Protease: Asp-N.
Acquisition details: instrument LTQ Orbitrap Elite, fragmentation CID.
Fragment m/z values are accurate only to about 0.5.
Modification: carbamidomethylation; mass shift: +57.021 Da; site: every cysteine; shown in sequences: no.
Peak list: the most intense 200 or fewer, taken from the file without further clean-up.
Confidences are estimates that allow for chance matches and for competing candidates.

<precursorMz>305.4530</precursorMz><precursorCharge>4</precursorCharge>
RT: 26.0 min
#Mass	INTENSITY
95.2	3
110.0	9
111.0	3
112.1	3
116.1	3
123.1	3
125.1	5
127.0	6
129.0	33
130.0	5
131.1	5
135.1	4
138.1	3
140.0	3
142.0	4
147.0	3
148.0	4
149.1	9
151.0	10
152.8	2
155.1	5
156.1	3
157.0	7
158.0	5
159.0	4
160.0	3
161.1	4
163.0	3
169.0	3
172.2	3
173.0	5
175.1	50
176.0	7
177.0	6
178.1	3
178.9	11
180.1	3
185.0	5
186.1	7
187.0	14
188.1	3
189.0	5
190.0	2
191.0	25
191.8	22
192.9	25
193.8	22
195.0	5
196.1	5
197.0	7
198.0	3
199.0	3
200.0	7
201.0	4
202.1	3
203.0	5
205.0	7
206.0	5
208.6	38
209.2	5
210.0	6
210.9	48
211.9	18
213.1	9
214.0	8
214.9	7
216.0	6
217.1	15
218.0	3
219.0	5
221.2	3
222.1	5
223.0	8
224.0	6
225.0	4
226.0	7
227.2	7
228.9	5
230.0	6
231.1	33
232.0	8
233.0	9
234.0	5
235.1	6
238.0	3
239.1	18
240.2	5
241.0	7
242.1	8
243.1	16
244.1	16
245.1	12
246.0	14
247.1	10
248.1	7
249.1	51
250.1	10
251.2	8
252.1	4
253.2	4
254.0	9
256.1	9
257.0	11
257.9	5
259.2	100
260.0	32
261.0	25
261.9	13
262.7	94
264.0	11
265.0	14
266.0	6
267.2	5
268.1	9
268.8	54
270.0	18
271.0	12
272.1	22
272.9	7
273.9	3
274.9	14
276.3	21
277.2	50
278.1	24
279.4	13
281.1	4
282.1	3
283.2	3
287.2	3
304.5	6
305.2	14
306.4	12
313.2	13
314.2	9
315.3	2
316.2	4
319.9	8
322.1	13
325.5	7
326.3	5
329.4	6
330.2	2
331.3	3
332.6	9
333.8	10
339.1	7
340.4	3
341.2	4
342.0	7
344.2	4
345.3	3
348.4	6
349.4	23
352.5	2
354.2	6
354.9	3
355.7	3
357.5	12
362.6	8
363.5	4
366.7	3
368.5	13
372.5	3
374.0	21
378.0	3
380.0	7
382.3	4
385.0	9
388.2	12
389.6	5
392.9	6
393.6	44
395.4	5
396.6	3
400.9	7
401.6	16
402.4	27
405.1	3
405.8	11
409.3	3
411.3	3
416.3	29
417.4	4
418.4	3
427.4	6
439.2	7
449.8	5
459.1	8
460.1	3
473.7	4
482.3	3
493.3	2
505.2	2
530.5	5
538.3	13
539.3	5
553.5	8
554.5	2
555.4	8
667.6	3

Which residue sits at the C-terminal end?
The residue is arginine (R).

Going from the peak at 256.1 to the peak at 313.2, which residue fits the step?
A residue mass of 57.0, that of glycine (G), matches the observed gap of 57.1.

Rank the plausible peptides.
VRGPKKHLKR
Chance of being right: 0.99

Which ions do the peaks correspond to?
ion	m/z
y1+	175.1
y3+	416.3
y4+	553.5
y4++	277.2
b2+	256.1
b2++	129.0
b3+	313.2
b5+	538.3
b6++	333.8
b7++	402.4
b7+++	268.8
H immonium	110.0
y3+ M+1	417.4
b5+ M+1	539.3
y4+ M+1	554.5